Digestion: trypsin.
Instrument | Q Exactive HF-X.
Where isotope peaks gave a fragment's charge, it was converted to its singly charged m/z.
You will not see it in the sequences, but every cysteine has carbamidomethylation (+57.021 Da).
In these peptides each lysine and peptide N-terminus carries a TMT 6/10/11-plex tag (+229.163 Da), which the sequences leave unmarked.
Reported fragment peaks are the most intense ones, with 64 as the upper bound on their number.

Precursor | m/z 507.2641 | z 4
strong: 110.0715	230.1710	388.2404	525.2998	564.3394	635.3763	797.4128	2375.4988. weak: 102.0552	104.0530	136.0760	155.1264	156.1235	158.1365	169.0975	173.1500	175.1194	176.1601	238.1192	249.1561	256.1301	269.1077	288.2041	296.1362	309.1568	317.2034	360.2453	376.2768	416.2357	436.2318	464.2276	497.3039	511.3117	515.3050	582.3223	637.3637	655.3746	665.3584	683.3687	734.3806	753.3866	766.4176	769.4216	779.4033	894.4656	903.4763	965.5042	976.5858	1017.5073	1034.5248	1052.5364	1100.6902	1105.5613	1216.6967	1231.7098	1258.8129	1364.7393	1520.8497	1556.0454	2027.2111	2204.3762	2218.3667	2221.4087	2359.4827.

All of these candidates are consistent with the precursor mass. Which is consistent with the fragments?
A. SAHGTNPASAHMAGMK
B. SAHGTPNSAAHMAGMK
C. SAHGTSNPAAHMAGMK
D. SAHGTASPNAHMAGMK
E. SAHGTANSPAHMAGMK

The peptide is SAHGTNPASAHMAGMK (A).

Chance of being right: 99%
Interpreted peaks: 110.0715 is imm. H | 230.1710 is intact tag | 635.3763 is y4 | 525.2998 is b3 | 797.4128 is b6 | 388.2404 is b2 | 564.3394 is y3 | 376.2768 is y1 | 1034.5248 is b9-H2O | 582.3223 is b4 | 766.4176 is y5 | 779.4033 is b6-H2O | 894.4656 is b7 | 665.3584 is b5-H2O | 965.5042 is b8 | 360.2453 is a2 | 104.0530 is imm. M | 1105.5613 is b10-H2O | 317.2034 is b1 | 238.1192 is internal PAS-H2O | 683.3687 is b5 | 256.1301 is internal PAS | 903.4763 is y6 | 497.3039 is a3 | 464.2276 is internal PASAH | 169.0975 is internal PA | 655.3746 is a5 | 269.1077 is internal HM | 769.4216 is a6 | 1052.5364 is b9 | 296.1362 is internal HGT